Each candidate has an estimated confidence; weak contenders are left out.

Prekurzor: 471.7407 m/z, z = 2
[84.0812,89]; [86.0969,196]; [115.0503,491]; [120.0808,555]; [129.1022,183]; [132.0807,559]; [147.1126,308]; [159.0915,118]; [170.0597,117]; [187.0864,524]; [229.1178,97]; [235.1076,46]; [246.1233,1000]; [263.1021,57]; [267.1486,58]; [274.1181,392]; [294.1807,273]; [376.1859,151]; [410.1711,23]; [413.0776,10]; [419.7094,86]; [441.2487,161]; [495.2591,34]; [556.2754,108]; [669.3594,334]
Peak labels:
147.1126: y1 +K
294.1807: y2 +F
441.2487: y3 +F
556.2754: y4 +D
669.3594: y5 +L
274.1181: b2 +SW
129.1022: y1-H2O
419.7094: y6-NH3^2+
246.1233: a2
229.1178: int(LD)
235.1076: int(DF-CO)
263.1021: int(DF)
376.1859: int(LDF)
410.1711: int(DFF)
84.0812: immonium K-NH3
86.0969: immonium L/I
120.0808: immonium F
159.0915: immonium W
Proposed peptide: SWLDFFK
Confidence: almost certain, 99%
PTMs: none
Calculated mass: 941.4647 Da
Mass error: +2.3 ppm
Explained intensity: 70%
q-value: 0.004
Neutral mass: 941.467 Da
Order not fixed by the main ion series: S1-W2

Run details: Digest: trypsin. Source instrument: Q Exactive HF.